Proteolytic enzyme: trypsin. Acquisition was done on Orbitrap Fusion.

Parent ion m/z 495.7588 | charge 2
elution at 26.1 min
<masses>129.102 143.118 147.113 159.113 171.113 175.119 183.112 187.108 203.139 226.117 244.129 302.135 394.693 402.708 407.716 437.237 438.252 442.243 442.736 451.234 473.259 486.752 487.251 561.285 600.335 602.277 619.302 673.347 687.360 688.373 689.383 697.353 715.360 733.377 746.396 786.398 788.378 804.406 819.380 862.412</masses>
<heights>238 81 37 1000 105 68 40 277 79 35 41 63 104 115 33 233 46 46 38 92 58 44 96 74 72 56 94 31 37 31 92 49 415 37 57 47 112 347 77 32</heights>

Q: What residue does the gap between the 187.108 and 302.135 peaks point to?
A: The gap equals 115.027 and corresponds to aspartate (D), which has a residue mass of 115.027.

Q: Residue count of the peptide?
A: 9 residues.

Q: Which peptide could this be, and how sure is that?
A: SVDKKDDLA (very high)

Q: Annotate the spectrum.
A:
mz,ion
159.113,a2
187.108,b2
203.139,y2
244.129,DK internal
302.135,b3
394.693,b7^2+
402.708,y7^2+
451.234,b8^2+
486.752,prec-H2O^2+
487.251,DKKD internal
561.285,y5
673.347,b6
689.383,y6
786.398,y7-H2O
788.378,b7
804.406,y7

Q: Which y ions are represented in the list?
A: y2, y5, y6 and y7.

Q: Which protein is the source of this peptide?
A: NUDIX hydrolase (WMQ36_28085, A0ABV1DEN2, Enterocloster hominis), residues 188 to 196.